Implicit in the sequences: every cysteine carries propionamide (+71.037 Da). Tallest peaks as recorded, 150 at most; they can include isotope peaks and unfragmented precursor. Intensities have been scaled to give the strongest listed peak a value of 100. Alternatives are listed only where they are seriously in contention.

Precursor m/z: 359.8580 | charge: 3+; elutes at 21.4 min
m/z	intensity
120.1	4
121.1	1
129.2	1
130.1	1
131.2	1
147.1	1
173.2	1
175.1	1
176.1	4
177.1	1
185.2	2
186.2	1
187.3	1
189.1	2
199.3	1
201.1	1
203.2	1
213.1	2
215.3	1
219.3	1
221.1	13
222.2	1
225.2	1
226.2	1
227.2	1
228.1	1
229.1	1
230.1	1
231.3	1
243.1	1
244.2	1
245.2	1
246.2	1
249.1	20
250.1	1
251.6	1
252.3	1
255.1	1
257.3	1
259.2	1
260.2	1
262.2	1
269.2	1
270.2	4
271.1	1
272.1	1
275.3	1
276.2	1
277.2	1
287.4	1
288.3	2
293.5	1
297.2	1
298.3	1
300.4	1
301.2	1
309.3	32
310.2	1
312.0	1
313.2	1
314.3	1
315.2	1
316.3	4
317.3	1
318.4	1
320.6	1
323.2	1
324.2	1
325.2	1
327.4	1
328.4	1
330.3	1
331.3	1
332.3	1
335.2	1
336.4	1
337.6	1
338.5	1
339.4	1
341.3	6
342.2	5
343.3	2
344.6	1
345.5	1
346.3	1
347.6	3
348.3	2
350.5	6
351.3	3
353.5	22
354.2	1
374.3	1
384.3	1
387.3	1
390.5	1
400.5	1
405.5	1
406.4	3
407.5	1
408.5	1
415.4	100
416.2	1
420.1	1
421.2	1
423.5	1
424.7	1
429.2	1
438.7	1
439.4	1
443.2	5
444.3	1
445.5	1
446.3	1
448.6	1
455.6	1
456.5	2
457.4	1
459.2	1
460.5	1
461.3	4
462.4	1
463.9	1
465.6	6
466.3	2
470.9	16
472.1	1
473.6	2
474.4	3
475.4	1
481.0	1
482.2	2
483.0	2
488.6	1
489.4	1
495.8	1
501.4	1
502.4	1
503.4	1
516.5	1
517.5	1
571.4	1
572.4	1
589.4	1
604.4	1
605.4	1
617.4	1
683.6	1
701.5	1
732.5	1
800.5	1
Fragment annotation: 309.3: y5(2+), 415.4: y7(2+), 249.1: b2, 461.3: b4, 443.2: b4-H2O, 221.1: a2, 444.3: b4-H2O isotope, 462.4: b4 isotope
Matches:
#1 FTPDDKVQK, favoured, 80%
#2 another sequence or form, outside chance, 20%
Measured neutral mass: 1076.552 Da

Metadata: Species: Clostridioides difficile 630. Recorded for this sample: strain: 630Δerm; material: cells; extract: cytosolic protein fraction; medium: brain heart infusion (BHI) complex medium; time: late exponential phase; internal standard: 15N-labelled cells grown on 15N-CDCM. Peptides were produced with trypsin as the protease. MS2 spectra: CID, acquired on LTQ Orbitrap Velos. Fragment masses are of low resolution, good to about 0.5 m/z.